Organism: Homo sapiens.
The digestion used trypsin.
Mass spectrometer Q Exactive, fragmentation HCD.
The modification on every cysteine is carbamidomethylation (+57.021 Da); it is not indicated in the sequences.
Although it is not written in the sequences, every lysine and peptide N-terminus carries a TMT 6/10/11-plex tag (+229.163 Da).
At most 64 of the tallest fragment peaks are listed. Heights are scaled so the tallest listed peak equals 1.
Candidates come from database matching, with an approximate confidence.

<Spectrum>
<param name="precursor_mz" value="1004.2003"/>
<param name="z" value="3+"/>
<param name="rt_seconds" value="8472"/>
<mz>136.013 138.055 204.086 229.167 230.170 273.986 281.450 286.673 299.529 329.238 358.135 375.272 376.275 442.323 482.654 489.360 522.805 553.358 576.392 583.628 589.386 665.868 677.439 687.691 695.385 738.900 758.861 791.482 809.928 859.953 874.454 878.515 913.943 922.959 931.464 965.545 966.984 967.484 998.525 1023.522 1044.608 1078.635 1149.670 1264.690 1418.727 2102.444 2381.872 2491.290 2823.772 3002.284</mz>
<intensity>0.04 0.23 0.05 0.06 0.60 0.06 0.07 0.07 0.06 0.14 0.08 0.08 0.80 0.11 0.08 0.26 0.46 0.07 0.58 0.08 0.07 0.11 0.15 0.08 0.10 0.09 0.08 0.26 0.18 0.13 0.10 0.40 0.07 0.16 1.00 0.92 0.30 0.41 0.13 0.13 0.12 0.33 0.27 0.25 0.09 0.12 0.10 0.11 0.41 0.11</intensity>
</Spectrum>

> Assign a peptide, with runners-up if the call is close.
VLFRPSDTANSSNQDALSSNTSLK - near certain

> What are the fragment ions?
376.275 is y1+, 489.360 is y2+, 576.392 is y3+, 677.439 is y4+, 791.482 is y5+, 878.515 is y6+, 965.545 is y7+, 1078.635 is y8+, 1149.670 is y9+, 1264.690 is y10+, 329.238 is b1+, 442.323 is b2+, 589.386 is b3+, 1044.608 is b7+, 522.805 is b7++, 665.868 is b10++, 809.928 is b13++, 931.464 is b15++, 966.984 is b16++, 1023.522 is b17++, 922.959 is b15-NH3++, 998.525 is prec-NH3+++, 358.135 is int. NQD, 230.170 is cleaved tag, 967.484 is b16++ isotope

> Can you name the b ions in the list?
b1, b2, b3, b7, b10, b13, b15, b16 and b17.

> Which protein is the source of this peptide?
ER membrane protein complex subunit 5 (MMGT1, Q8N4V1), residues 99 to 122.

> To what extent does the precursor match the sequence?
Theory gives m/z 1004.1997; the error is then +0.6 ppm.

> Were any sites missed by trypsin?
No site was missed.